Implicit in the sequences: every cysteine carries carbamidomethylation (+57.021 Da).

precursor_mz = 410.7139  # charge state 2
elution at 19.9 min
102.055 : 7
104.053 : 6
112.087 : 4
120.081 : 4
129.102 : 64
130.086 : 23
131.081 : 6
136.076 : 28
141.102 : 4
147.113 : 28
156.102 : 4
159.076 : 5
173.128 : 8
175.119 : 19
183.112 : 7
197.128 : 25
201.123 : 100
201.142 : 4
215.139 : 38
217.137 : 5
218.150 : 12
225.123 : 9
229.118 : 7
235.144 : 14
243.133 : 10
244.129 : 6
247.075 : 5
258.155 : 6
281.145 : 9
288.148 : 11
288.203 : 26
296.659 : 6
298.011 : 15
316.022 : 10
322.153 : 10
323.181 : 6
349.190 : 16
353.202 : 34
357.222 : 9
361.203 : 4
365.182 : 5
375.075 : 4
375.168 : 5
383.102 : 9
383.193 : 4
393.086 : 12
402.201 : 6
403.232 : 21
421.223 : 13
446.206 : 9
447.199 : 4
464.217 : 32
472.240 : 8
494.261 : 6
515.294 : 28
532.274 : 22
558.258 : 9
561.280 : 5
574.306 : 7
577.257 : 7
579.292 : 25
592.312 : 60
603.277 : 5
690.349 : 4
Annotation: 147.113 [y(1) +K], 218.150 [y(2) +A], 349.190 [y(3) +M], 464.217 [y(4) +D], 592.312 [y(5) +K], 296.659 [y(5)++], 353.202 [y(6)++ +I], 229.118 [b(2) +DI], 472.240 [b(4) +KD], 603.277 [b(5) +M], 129.102 [y(1)-H2O], 130.086 [y(1)-NH3], 446.206 [y(4)-H2O], 574.306 [y(5)-H2O], 288.148 [y(5)-NH3++], 201.123 [a(2)], 402.201 [precursor-NH3++], 244.129 [KD internal], 247.075 [DM internal], 375.168 [KDM internal], 104.053 [immonium M]
Top hit: DIKDMAK (confidence 0.99)
Modifications: none; Precursor error: -3.4 ppm; Matched intensity: 49%; Bonds covered: 6 of 6; Protein: AAA+ ATPase domain-containing protein (AXG93_4324s1190, A0A176W1N3); Taxon: Marchantia polymorpha; Measured neutral mass: 819.413 Da; Order not shown by the fragments: none

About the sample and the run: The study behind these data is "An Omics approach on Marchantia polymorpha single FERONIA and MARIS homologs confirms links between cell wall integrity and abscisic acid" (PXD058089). This one is from Marchantia polymorpha. Sample details: run type: fraction series; material: thallus with rhizoids; pooled conditions: Tak-1, Tak-2, Mpfer-1, Mpmri-1; extract: strong cation exchange fractionation; fraction: SCX fraction 6. Digestion of the proteins employed trypsin. Acquisition: HCD on Q Exactive Plus.